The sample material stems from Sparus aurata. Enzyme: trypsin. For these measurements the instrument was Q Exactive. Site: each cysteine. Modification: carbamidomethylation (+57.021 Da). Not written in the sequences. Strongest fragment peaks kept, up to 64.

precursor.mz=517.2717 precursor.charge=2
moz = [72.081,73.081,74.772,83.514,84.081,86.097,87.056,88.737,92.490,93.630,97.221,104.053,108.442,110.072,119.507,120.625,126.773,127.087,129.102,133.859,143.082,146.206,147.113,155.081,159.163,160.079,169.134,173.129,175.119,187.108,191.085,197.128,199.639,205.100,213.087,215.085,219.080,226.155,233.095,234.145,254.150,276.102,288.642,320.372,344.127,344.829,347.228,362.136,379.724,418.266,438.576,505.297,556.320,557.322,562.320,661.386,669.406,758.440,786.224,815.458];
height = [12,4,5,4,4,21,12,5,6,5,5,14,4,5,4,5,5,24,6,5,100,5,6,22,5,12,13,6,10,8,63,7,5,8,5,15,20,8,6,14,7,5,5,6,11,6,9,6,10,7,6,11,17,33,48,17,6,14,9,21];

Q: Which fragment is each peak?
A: 72.081 [imm V]; 84.081 [imm K-NH3]; 86.097 [imm L/I]; 104.053 [imm M]; 129.102 [y1-H2O]; 147.113 [y1]; 191.085 [a2]; 219.080 [b2]; 234.145 [y2]; 254.150 [int(GPV)]; 276.102 [b3]; 347.228 [y3]; 379.724 [y8++]; 418.266 [y4]; 505.297 [y5]; 562.320 [y6]; 661.386 [y7]; 758.440 [y8]; 815.458 [y9]

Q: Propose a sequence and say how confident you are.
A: SMGPVGSALSK
Certainty: 99%
Competing matches: nothing close

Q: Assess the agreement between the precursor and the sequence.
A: A theoretical m/z of 517.2710 puts the error at +1.4 ppm.

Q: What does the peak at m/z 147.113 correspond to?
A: The identity of the m/z 147.113 peak is y1: the last residue (K), charge 1+.

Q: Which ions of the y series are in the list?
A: y1, y2, y3, y4, y5, y6, y7, y8 and y9.

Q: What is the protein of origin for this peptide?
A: phosphoenolpyruvate carboxykinase (GTP) (LOC115570473, A0A671VR66), residues 157 to 167.